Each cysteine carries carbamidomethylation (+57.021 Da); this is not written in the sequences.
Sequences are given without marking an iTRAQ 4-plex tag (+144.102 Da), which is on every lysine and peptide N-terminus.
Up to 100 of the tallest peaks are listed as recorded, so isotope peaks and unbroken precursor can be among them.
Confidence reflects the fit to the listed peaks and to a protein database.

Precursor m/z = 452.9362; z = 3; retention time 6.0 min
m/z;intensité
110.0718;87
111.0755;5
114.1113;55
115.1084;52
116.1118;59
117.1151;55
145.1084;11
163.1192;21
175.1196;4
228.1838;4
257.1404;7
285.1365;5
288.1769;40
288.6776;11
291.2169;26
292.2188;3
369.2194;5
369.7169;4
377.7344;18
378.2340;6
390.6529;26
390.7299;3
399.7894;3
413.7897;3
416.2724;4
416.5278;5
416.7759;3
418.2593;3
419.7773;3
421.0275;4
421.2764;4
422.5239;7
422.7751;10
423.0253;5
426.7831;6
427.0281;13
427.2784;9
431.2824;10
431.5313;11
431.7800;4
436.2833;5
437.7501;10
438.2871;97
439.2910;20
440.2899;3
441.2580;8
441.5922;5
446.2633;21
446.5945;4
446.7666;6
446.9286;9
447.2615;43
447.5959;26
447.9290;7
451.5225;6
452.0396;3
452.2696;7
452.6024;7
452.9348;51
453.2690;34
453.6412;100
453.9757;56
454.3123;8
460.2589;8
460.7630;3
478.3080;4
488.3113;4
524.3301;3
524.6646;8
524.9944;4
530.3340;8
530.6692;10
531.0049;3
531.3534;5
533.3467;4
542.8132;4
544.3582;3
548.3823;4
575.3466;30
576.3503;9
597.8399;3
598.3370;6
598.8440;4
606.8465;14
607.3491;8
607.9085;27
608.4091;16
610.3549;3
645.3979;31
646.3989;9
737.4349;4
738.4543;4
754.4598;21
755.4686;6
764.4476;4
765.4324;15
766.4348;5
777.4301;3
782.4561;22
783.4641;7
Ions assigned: 291.2169 y1+ +K, 438.2871 y2+ +F, 575.3466 y3+ +H, 288.1769 y3++, 531.3534 b2+ +KN, 645.3979 b3+ +N, 782.4561 b4+ +H, 460.2589 b5++ +H, 764.4476 b4-H2O+, 765.4324 b4-NH3+, 754.4598 a4+, 446.9286 p-H2O+++, 447.2615 p-NH3+++, 452.9348 p+++, 257.1404 int(HF-CO), 285.1365 int(HF), 110.0718 H immonium, 114.1113 tag reporter, 115.1084 tag reporter, 116.1118 tag reporter, 117.1151 tag reporter, 111.0755 H immonium isotope, 288.6776 y3++ isotope, 292.2188 y1+ isotope, 439.2910 y2+ isotope, 440.2899 y2+ 2nd isotope, 447.5959 p-NH3+++ isotope, 447.9290 p-NH3+++ 2nd isotope, 453.2690 p+++ isotope, 460.7630 b5++ isotope, 576.3503 y3+ isotope, 646.3989 b3+ isotope, 755.4686 a4+ isotope, 766.4348 b4-NH3+ isotope, 783.4641 b4+ isotope
ID: KNNHHFK
Confidence in the match: 0.90
Monoisotopic mass: 1355.7788 Da
Error: +5.9 ppm
Cleavages seen: 5 of 6
Source protein: Gamma-glutamyl hydrolase (GGH, Q92820)
Neutral mass: 1355.787 Da
Residues the ladder does not order: K1-N2

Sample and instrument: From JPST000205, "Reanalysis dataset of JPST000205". organism=Homo sapiens. The sample: strain: HCT116; material: cells; health: colorectal cancer; itraq mix: metastatic clone (116, 117) vs non-metastatic parent clone (114, 115). Digestion: trypsin. Mass spectrometer: LTQ Orbitrap Velos.